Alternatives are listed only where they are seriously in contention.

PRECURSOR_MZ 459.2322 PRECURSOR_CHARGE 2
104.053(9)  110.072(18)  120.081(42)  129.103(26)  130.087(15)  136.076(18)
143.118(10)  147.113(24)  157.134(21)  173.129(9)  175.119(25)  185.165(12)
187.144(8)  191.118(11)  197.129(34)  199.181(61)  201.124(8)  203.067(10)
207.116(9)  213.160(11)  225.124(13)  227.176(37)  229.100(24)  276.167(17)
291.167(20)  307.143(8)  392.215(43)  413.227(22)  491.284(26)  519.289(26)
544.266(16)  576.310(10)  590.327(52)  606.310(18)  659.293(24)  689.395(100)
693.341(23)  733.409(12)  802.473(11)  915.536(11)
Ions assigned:
147.113  y(1)
291.167  y(3)
392.215  y(4)
491.284  y(5)
606.310  y(6)
693.341  y(7)
225.124  b(2)
129.103  y(1)-H2O
130.087  y(1)-NH3
207.116  b(2)-H2O
197.129  a(2)
Candidates, best first:
- [-17.0265]-QLSDVTGSK - 99%
Modifications: cyclisation to pyroglutamate on the N-terminus | Chemical formula: C38H64N10O16 | Precursor mass error: -0.4 ppm | Explained intensity: 28% | Cleavages seen: 6 of 8 | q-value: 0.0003 | Residues the ladder does not order: Q1-L2, G7-S8

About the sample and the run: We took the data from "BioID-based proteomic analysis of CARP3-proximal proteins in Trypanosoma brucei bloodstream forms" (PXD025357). The sample material stems from Trypanosoma brucei. Sample conditions: material: cells; time: bloodstream form. Proteolysis: trypsin. MS instrument: Q Exactive. Processing: isotope clusters collapsed and converted to charge 1; other peaks left as measured.